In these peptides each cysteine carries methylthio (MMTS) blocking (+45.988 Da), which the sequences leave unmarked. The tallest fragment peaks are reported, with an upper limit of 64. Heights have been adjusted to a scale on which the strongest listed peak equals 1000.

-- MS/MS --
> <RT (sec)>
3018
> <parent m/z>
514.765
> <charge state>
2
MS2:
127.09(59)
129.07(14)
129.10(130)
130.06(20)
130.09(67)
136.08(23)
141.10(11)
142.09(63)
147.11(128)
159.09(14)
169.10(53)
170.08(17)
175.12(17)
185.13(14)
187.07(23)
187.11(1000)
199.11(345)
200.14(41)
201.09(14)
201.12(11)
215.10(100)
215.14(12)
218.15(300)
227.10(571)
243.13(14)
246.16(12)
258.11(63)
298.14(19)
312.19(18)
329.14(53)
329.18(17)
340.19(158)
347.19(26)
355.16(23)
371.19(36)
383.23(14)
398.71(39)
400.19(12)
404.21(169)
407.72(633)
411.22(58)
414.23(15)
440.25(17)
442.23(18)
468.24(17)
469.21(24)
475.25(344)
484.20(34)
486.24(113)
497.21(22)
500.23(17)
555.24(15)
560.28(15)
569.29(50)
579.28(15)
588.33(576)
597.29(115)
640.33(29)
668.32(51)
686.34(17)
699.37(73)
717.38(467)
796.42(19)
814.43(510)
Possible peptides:
  DVPELAGEAK (50%)
  DVPEIAGEAK (50%)
Observed mass: 1027.515 Da
Assigned peaks (first sequence):
- AG internal, 129.07
- y1-H2O, 129.10
- y1-NH3, 130.09
- y1, 147.11
- LA internal, 185.13
- GE internal, 187.07
- a2, 187.11
- PE-CO internal, 199.11
- y2-H2O, 200.14
- EA internal, 201.09
- y2-NH3, 201.12
- b2, 215.10
- EL-CO internal, 215.14
- y2, 218.15
- PE internal, 227.10
- EL internal, 243.13
- AGE internal, 258.11
- AGEA internal, 329.14
- y3-H2O, 329.18
- PEL internal, 340.19
- y3, 347.19
- ELAG internal, 371.19
- y8-H2O++, 398.71
- y4, 404.21
- y8++, 407.72
- PELA internal, 411.22
- PELAG internal, 468.24
- y5, 475.25
- y6, 588.33
- PELAGE internal, 597.29
- y7-H2O, 699.37
- y7, 717.38
- y8-H2O, 796.42
- y8, 814.43

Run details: Source organism: Marchantia polymorpha. The sample was digested using trypsin. Acquisition details: instrument Orbitrap Exploris 480, fragmentation HCD.